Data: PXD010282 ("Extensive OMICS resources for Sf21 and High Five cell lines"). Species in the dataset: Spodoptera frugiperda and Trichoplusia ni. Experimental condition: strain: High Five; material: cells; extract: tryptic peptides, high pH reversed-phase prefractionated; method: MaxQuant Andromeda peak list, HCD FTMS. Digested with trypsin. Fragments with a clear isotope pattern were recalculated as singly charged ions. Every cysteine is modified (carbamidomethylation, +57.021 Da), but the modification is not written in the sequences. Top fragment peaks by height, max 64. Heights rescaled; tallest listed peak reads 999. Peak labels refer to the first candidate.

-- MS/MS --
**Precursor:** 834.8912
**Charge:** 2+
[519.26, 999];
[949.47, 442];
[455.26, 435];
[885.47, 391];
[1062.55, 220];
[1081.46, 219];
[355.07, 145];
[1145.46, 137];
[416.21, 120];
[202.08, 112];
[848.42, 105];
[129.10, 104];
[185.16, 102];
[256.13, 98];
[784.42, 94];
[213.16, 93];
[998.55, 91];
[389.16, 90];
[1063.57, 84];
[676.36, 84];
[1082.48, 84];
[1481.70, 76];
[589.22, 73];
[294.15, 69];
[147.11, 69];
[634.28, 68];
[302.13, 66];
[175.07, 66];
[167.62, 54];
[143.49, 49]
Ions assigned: 147.11 = y(1) | 294.15 = y(2) | 519.26 = y(4) | 634.28 = y(5) | 848.42 = y(7) | 949.47 = y(8) | 1062.55 = y(9) | 175.07 = b(2) | 389.16 = b(4) | 129.10 = y(1)-H2O | 455.26 = y(4)-CH4SO | 784.42 = y(7)-CH4SO | 885.47 = y(8)-CH4SO | 998.55 = y(9)-CH4SO | 256.13 = b(3)-H2O | 589.22 = b(6)-H2O | 302.13 = int(SVD)
Interpretation: SSVDSMITTLDPQM[Oxidation]K - 0.99
Elemental formula: C68H117N17O27S2; Calculated monoisotopic mass: 1667.7746 Da; Explained intensity: 72%; Backbone bonds with an ion: 9 of 14; Neutral mass: 1667.768 Da; Stretches of unproven order: V3-D4, S5-M6, T9-L10, P12-Q13